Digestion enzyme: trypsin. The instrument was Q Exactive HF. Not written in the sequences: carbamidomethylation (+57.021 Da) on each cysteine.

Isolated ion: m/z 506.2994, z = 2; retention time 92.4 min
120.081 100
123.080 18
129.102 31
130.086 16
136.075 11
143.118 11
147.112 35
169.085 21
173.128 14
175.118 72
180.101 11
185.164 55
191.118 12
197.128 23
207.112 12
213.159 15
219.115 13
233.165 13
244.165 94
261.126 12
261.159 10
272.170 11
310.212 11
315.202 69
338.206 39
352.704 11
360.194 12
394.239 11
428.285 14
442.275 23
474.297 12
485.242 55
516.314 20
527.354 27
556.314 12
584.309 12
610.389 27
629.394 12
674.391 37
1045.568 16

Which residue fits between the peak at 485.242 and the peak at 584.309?
The residue mass of valine (V) is 99.068, which matches the gap of 99.067.

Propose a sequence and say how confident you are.
(-17.03)-QLIM(+15.99)VIAPK
Assignment confidence: confident

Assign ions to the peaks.
y2 (244.17), y3 (315.20), b4 (485.24), internal-VI-28 (185.16), b3 (338.21), y6 (674.39), y1 (147.11), y1-18 (129.10), y5 (527.35), y6-64 (610.39), a2 (197.13), y1-17 (130.09), internal-VI (213.16), y4 (428.29), internal-IM(+15.99) (261.13), b5 (584.31), parent-64^2 (474.30), a5 (556.31), b2-18 (207.11), internal-IM(+15.99)V (360.19), a3 (310.21), y7^2 (394.24)

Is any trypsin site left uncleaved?
The peptide contains none.